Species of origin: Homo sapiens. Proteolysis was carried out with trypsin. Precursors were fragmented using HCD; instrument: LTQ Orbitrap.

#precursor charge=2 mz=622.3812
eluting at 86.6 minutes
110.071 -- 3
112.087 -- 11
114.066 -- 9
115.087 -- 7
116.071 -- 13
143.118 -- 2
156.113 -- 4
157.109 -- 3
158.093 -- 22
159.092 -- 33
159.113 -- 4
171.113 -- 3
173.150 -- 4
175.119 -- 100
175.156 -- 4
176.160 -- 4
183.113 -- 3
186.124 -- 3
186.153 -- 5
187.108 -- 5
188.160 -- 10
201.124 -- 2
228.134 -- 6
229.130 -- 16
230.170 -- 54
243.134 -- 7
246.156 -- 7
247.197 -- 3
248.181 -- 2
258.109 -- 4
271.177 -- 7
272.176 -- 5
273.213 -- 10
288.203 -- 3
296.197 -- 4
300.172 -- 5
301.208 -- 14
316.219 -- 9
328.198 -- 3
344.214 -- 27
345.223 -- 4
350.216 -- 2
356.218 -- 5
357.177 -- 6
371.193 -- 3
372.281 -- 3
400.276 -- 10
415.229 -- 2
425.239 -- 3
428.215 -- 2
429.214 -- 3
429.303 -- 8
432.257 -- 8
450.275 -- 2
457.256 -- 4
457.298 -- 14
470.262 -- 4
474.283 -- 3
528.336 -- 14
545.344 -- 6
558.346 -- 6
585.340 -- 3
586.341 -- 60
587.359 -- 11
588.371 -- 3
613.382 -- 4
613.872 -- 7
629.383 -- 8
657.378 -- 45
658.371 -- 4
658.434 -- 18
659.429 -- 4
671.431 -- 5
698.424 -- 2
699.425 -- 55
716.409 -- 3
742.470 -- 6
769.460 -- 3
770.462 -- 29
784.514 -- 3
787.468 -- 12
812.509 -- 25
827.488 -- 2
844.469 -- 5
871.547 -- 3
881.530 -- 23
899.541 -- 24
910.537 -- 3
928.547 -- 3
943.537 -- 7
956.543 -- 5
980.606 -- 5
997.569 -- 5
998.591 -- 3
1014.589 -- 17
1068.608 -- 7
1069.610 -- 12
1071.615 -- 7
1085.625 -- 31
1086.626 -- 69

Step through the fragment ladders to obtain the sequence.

The precursor at m/z 622.3812, charge 2+, has a neutral mass of 1242.748 Da.

y series from the C-terminal end, starting value H2O + H+ (19.018):
y1 175.119: +156.101 = R
y2 246.156: +71.037 = A
y3 345.223: +99.067 = V
y4 432.257: +87.034 = S
y5 545.344: +113.087 = L/I
y7 787.468: +242.124 = possibly E + L/I
MH+ - last y ion: 456.29 = possibly A + R, or L/I + N, or Q + V, after taking off the terminal +229.16

b series (read from the N-terminus; start 1.007, a proton):
b1 344.214: +343.207 = N with the terminal +229.16
b2 457.298: +113.084 = L/I
b3 586.341: +129.043 = E
b4 699.425: +113.084 = L/I
b5 812.509: +113.084 = L/I
b6 899.541: +87.032 = S
Interval from the last b ion to the full peptide (MH+ less H2O): 326.20 = a gap, left open

The sequence assigned to this spectrum is [TMT6plex]-NLELLSVAR, and its computed mass is 1242.750 Da. These steps cannot tell L from I.

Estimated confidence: 99%
Interpreted peaks: 175.119 -> y(1), 586.341 -> b(3), 699.425 -> b(4), 230.170 -> intact tag, 344.214 -> b(1), 812.509 -> b(5), 899.541 -> b(6), 881.530 -> b(6)-H2O, 158.093 -> y(1)-NH3, 229.130 -> y(2)-NH3, 457.298 -> b(2), 787.468 -> y(7), 112.087 -> imm(R-NH3), 316.219 -> a(1), 429.303 -> a(2), 432.257 -> y(4), 613.872 -> precursor-NH3 2+, 243.134 -> int. LE, 246.156 -> y(2), 558.346 -> a(3), 545.344 -> y(5), 356.218 -> int. LEL, 671.431 -> a(4), 187.108 -> int. SV, 980.606 -> b(7)-H2O, 613.382 -> precursor-H2O 2+, 345.223 -> y(3), 159.113 -> int. SV-CO, 871.547 -> a(6), 769.460 -> y(7)-H2O, 328.198 -> y(3)-NH3, 157.109 -> y(1)-H2O, 784.514 -> a(5), 171.113 -> int. VA, 183.113 -> int. LS-H2O, 143.118 -> int. VA-CO, 415.229 -> y(4)-NH3, 201.124 -> int. LS
Apparently also in the isolation window: [TMT6plex]-AVQELWLR, charge 2, m/z 622.37; its peaks: 288.203 -> y(2), 400.276 -> b(2), 474.283 -> y(3), 528.336 -> b(3), 657.378 -> b(4), 716.409 -> y(5), 770.462 -> b(5), 844.469 -> y(6), 943.537 -> y(7), 956.543 -> b(6)